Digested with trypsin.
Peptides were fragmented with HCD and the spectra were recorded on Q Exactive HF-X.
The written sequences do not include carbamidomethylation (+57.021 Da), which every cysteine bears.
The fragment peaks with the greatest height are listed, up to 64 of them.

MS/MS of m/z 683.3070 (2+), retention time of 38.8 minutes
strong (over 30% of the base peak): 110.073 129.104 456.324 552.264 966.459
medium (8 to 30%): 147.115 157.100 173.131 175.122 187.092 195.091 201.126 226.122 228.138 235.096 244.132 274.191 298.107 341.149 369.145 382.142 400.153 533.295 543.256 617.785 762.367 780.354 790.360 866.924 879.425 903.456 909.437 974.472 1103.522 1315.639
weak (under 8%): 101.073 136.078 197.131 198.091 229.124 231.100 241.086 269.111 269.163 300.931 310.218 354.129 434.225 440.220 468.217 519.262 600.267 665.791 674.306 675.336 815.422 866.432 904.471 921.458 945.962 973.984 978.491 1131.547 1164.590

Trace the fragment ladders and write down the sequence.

The precursor m/z of 683.3070 at charge 2+ translates to a neutral mass of 1364.599 Da.

y series, C-terminal end first, starting from the mass of water plus a proton (19.018):
y1 175.122: +156.104 = R
y3 434.225: +259.103 = possibly C(+57.02) + V, or M + Q (order not shown)
y4 533.295: +99.070 = V
y6 762.367: +229.072 = possibly D + N (order not shown)
y7 909.437: +147.070 = F
y8 966.459: +57.022 = G
y9 1103.522: +137.063 = H
From the final y ion to the full peptide (MH+): 262.08 = possibly D + F, or M + M (order not shown)

Putting the steps together: [262.08 Da]HGF[229.072 Da]V[259.103 Da]R. This is not a full sequence.

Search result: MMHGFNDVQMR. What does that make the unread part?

The gap of 262.08 is MM, calculated 262.081.
The gap of 229.072 is ND, calculated 229.070.
The gap of 259.103 is QM, calculated 259.099.
Peptide mass: 1364.579 Da (calculated).

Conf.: 99%
Matched peaks:
m/z 175.122: y1
m/z 434.225: y3
m/z 533.295: y4
m/z 762.367: y6
m/z 909.437: y7
m/z 966.459: y8
m/z 1103.522: y9
m/z 552.264: y9^2
m/z 617.785: y10^2
m/z 400.153: b3
m/z 543.256: y9-H2O^2
m/z 382.142: b3-H2O
m/z 235.096: a2
m/z 674.306: p-H2O^2
m/z 195.091: internal-HG
m/z 228.138: internal-VQ
m/z 269.111: internal-MH
m/z 101.073: immonium Q
m/z 110.073: immonium H